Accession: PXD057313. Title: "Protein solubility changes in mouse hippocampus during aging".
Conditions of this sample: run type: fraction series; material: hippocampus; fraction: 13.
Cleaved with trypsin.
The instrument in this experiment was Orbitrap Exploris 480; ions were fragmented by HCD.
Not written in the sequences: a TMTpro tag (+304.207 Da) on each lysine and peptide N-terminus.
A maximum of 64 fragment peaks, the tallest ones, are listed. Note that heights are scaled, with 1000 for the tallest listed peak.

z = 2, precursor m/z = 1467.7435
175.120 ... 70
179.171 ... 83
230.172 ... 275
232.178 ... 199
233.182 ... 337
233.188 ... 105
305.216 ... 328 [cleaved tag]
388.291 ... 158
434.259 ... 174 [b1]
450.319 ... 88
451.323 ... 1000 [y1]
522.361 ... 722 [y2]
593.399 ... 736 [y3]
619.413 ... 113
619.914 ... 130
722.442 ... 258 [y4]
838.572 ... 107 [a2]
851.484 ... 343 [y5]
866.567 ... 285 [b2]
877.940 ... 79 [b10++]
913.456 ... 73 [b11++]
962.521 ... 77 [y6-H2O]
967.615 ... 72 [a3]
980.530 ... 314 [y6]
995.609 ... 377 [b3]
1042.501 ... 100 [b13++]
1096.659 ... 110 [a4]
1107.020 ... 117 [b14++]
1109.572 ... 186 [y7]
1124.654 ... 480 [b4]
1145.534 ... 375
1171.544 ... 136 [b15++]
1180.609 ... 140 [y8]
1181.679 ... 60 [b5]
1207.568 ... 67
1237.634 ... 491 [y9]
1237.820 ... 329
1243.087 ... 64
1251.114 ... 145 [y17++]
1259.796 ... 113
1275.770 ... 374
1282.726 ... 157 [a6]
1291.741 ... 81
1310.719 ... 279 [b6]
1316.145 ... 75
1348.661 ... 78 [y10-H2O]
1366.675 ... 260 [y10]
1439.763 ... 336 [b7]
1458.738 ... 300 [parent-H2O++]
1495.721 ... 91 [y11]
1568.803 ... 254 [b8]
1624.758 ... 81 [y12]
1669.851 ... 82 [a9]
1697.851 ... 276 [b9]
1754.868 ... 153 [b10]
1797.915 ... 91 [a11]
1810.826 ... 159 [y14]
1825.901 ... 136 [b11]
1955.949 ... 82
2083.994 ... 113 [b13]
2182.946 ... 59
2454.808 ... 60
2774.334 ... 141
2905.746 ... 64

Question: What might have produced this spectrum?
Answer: EKEEGEEEEGAEEEEAAK
Confidence in the match: almost certain
Other contenders: -

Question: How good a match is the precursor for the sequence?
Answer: m/z (calc) = 1467.7296; error = +9.4 ppm.

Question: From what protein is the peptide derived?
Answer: Neurofilament light polypeptide (Nefl, P08551), residues 483 to 500.